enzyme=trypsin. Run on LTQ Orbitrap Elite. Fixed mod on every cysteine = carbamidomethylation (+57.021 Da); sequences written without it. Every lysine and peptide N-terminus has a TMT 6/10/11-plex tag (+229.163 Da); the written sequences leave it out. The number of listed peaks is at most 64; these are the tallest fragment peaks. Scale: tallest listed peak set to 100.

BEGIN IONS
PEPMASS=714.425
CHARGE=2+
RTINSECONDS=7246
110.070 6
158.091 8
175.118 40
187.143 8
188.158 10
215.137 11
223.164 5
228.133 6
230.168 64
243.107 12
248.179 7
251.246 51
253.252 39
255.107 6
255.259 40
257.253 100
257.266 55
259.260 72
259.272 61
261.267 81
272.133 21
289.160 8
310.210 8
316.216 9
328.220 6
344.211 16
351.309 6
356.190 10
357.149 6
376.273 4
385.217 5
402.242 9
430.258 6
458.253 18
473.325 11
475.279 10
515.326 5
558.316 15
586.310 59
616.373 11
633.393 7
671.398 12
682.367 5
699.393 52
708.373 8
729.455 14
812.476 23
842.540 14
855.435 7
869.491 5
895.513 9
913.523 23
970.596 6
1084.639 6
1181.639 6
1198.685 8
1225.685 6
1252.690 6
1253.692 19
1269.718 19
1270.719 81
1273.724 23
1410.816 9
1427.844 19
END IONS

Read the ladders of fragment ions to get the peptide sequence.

Precursor at m/z 714.425 and 2+, hence neutral mass 1426.835 Da.

y ions read from the C-terminal end; the starting point is water plus a proton (19.018):
y1 175.118: +156.100 = R
y2 289.160: +114.042 = N
y3 402.242: +113.082 = L/I
y4 515.326: +113.084 = L/I
y5 616.373: +101.047 = T
y6 729.455: +113.082 = L/I
y7 842.540: +113.085 = L/I
y8 970.596: +128.056 = Q
y9 1084.639: +114.043 = N
MH+ exceeds the last y ion by 343.20, corresponding to N with the terminal +229.16

The b ladder begins at 1.007 (a proton) and is read from the N-terminus:
b1 344.211: +343.204 = N with the terminal +229.16
b2 458.253: +114.042 = N
b3 586.310: +128.057 = Q
b4 699.393: +113.083 = L/I
b5 812.476: +113.083 = L/I
b6 913.523: +101.047 = T

The sequence assigned to this spectrum is NNQLITILNR, and its computed mass is 1426.846 Da. The ladders do not distinguish L from I.

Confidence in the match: confident
Annotation: 175.118 y1; 289.160 y2; 402.242 y3; 515.326 y4; 616.373 y5; 729.455 y6; 842.540 y7; 970.596 y8; 1084.639 y9; 344.211 b1; 458.253 b2; 586.310 b3; 699.393 b4; 812.476 b5; 913.523 b6; 158.091 y1-NH3; 272.133 y2-NH3; 385.217 y3-NH3; 682.367 b4-NH3; 895.513 b6-H2O; 316.216 a1; 430.258 a2; 558.316 a3; 671.398 a4; 1427.844 prec; 310.210 internal LIT-H2O; 328.220 internal LIT; 356.190 internal NQL; 230.168 cleaved tag